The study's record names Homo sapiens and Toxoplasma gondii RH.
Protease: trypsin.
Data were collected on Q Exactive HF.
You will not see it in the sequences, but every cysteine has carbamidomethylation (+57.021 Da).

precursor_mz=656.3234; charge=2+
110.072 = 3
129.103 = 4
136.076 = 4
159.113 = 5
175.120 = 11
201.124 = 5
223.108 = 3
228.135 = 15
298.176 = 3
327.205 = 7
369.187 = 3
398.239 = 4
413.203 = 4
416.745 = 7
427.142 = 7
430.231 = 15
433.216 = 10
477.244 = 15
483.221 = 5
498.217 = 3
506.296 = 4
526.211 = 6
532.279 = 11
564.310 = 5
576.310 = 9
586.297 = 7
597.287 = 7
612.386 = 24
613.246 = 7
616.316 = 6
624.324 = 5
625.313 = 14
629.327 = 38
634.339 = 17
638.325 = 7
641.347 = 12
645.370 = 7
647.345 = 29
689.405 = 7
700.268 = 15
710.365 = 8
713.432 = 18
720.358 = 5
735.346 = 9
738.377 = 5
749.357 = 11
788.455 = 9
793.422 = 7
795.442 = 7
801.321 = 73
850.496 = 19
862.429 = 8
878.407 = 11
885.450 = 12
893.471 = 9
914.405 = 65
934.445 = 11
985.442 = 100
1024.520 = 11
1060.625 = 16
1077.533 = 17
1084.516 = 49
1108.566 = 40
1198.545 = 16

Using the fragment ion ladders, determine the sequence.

The precursor at m/z 656.3234 with charge 2+ has a neutral mass of 1310.632 Da.

From a start of water plus a proton (19.018), the y ions read from the C-terminal end:
y1 175.120: +156.102 = R
y 613.246: +438.126 = residues left unassigned
y 700.268: +87.022 = S
y 801.321: +101.053 = T
y 914.405: +113.084 = L/I
y 985.442: +71.037 = A
y 1084.516: +99.074 = V
y 1198.545: +114.029 = N
Subtract the last y ion from the whole peptide (MH+): 113.09 = L/I

b ions read from the N-terminal end; the starting point is a proton (1.007):
b2 228.135: +227.128 = a gap consistent with A + R, or L/I + N, or Q + V
b3 327.205: +99.070 = V
b4 398.239: +71.034 = A

Result: LNVALTS[438.126]R, incomplete where a mass is shown. Read L as L or I.

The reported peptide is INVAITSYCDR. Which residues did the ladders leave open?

YC(+57.02)D accounts for the 438.126 gap (calc. 438.121).
The whole peptide comes to 1310.629 Da, against 1310.632 measured.

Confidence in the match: very high, 99%
Matched peaks: 136.076 is imm Y, 175.120 is y1, 228.135 is b2, 327.205 is b3, 398.239 is b4, 613.246 is y4, 700.268 is y5, 801.321 is y6, 914.405 is y7, 985.442 is y8, 1084.516 is y9, 1198.545 is y10